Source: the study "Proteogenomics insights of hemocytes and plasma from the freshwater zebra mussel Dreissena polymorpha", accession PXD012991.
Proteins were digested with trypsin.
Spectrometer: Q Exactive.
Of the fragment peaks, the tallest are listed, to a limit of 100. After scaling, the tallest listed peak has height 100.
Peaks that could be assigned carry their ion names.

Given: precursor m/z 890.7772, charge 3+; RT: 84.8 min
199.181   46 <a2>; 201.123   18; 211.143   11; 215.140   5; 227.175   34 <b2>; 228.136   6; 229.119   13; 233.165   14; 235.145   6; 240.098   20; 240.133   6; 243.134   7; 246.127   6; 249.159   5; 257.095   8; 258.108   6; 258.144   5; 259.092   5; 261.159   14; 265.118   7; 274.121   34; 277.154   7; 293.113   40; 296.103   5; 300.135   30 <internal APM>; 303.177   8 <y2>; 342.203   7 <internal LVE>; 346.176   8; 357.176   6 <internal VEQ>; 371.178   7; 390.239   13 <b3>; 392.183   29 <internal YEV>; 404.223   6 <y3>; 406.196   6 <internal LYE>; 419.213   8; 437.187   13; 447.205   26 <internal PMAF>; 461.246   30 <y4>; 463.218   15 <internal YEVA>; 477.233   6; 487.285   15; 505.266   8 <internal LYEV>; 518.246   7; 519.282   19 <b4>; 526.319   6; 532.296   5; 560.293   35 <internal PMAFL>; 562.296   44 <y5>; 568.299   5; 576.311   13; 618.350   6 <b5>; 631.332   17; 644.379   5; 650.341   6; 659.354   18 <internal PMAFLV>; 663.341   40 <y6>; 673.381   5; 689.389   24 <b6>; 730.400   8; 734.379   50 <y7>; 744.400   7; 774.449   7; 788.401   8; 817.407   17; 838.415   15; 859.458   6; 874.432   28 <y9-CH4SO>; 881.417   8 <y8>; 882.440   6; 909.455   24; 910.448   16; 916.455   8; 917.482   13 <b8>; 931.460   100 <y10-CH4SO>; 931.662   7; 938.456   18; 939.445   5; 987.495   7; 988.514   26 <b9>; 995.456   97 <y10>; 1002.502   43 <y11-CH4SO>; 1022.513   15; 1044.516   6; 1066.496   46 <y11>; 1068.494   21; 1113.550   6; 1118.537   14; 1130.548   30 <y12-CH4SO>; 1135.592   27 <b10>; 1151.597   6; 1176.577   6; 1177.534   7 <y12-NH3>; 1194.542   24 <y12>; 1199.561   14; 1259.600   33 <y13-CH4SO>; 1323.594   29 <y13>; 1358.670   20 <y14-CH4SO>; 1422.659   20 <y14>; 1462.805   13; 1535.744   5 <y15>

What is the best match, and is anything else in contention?
- LLYEVAPMAFLVEQAGGM[Oxidation]ATTGTQR (prob. 0.99)

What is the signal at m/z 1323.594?
The peak at m/z 1323.594 is y13: the last 13 residues (EQAGGMATTGTQR), charge 1+.

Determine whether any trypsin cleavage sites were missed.
The peptide contains none.